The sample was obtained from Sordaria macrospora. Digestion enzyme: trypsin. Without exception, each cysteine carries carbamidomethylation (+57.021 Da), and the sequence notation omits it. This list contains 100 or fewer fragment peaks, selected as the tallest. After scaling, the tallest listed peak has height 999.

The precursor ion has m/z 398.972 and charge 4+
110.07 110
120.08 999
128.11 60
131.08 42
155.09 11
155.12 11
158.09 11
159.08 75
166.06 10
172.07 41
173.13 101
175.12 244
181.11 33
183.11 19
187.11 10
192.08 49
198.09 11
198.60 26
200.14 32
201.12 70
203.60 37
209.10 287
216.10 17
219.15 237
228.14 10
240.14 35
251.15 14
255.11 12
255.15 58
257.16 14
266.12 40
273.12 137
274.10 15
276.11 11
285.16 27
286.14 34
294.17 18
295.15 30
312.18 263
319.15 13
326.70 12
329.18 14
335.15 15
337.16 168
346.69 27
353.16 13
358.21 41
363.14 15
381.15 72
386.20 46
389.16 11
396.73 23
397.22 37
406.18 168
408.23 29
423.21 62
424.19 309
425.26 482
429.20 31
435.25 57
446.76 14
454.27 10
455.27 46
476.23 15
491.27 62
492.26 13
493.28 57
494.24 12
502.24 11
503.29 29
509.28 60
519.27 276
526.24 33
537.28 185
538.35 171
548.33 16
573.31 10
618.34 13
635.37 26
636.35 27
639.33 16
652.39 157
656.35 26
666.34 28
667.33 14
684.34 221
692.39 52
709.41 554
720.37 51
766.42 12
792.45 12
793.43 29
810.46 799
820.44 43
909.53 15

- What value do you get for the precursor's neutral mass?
  Using (m/z − 1.00728) × 4, the mass is 1591.859 Da.

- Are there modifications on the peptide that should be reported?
  No, none to report.

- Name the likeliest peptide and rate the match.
  AHQSLFVTGNILHR, 99%

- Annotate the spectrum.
  175.12 [y1 +R] | 312.18 [y2 +H] | 425.26 [y3 +L] | 538.35 [y4 +I] | 652.39 [y5 +N] | 326.70 [y5^2] | 709.41 [y6 +G] | 810.46 [y7 +T] | 909.53 [y8 +V] | 455.27 [y8^2] | 209.10 [b2 +AH] | 337.16 [b3 +Q] | 424.19 [b4 +S] | 537.28 [b5 +L] | 684.34 [b6 +F] | 158.09 [y1-NH3] | 294.17 [y2-H2O] | 295.15 [y2-NH3] | 408.23 [y3-NH3] | 635.37 [y5-NH3] | 692.39 [y6-NH3] | 346.69 [y6-NH3^2] | 792.45 [y7-H2O] | 793.43 [y7-NH3] | 396.73 [y7-H2O^2] | 397.22 [y7-NH3^2] | 319.15 [b3-H2O] | 406.18 [b4-H2O] | 203.60 [b4-H2O^2] | 519.27 [b5-H2O] | 666.34 [b6-H2O] | 667.33 [b6-NH3] | 181.11 [a2] | 509.28 [a5] | 656.35 [a6] | 131.08 [int. TG-CO] | 159.08 [int. TG] | 172.07 [int. GN] | 173.13 [int. SL-CO] | 183.11 [int. SL-H2O] | 198.09 [int. QS-H2O] | 200.14 [int. NI-CO] | 201.12 [int. SL] | 216.10 [int. QS] | 228.14 [int. NI] | 251.15 [int. LH] | 255.11 [int. TGN-H2O] | 266.12 [int. HQ] | 273.12 [int. TGN] | 285.16 [int. GNI] | 329.18 [int. QSL] | 335.15 [int. HQS-H2O] | 353.16 [int. HQS] | 386.20 [int. TGNI] | 110.07 [immonium H] | 120.08 [immonium F]

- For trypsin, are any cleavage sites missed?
  There are none.